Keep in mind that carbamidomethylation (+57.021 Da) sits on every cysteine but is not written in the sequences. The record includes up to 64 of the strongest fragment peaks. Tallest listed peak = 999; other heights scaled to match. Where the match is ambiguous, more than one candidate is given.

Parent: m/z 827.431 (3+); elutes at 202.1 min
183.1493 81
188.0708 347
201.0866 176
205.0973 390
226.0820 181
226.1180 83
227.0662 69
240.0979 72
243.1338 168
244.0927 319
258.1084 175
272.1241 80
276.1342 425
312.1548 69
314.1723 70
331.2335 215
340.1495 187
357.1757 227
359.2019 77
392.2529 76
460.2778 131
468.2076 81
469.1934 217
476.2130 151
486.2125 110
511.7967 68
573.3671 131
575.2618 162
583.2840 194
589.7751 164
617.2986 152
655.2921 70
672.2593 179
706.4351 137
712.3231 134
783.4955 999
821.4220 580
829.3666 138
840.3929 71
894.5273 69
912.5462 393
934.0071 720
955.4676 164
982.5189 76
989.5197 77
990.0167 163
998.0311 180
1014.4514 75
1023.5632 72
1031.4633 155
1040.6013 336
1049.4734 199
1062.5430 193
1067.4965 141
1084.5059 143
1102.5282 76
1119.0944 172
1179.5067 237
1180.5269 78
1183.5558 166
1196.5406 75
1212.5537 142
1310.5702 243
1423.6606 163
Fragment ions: internal EA at 201.0866, b2-H2O at 226.0820, internal QP at 226.1180, b2-NH3 at 227.0662, internal EQ-H2O at 240.0979, internal LE at 243.1338, b2 at 244.0927, internal EQ at 258.1084, internal LEA at 314.1723, y3 at 331.2335, b3-NH3 at 340.1495, b3 at 357.1757, y7++ at 392.2529, y4 at 460.2778, b4-H2O at 468.2076, b4-NH3 at 469.1934, b4 at 486.2125, y9-H2O++ at 511.7967, y5 at 573.3671, internal PDRVD at 583.2840, b10-H2O++ at 589.7751, b11-H2O++ at 655.2921, b12-NH3++ at 712.3231, y7 at 783.4955, prec-H2O+++ at 821.4220, b14-H2O++ at 840.3929, y8-H2O at 894.5273, y8 at 912.5462, y16++ at 934.0071, y17-NH3++ at 989.5197, y17-NH3++ iso1 at 990.0167, y17++ at 998.0311, y9-NH3 at 1023.5632, y9 at 1040.6013, y18++ at 1062.5430, b19-NH3++ at 1102.5282, y19++ at 1119.0944, b10-NH3 at 1179.5067, b10 at 1196.5406, b11-NH3 at 1310.5702, b12-NH3 at 1423.6606
Peptide call: QDLEQPDRVDMLQEPLLEALK
Confidence: high, 99%
Close rivals: none in contention
Monoisotopic mass: 2479.2628 Da
Share of listed intensity explained: 69%
Bond coverage: 11 of 20
Protein: Retinoic acid receptor alpha (RARA, P10276)
Protein positions: 340-360

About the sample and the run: The specimen is from Homo sapiens. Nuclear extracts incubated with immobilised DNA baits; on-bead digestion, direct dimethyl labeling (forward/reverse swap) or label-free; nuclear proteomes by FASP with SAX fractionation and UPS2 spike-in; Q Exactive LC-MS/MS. The sample: material: peripheral blood mononuclear cell nuclear extract; treatment: none (nuclear proteome); extract: nuclear extract, FASP digest; method: label-free, SAX fractionation; fraction: SAX pH 3. Protein cleavage by trypsin. The method of fragmentation was HCD.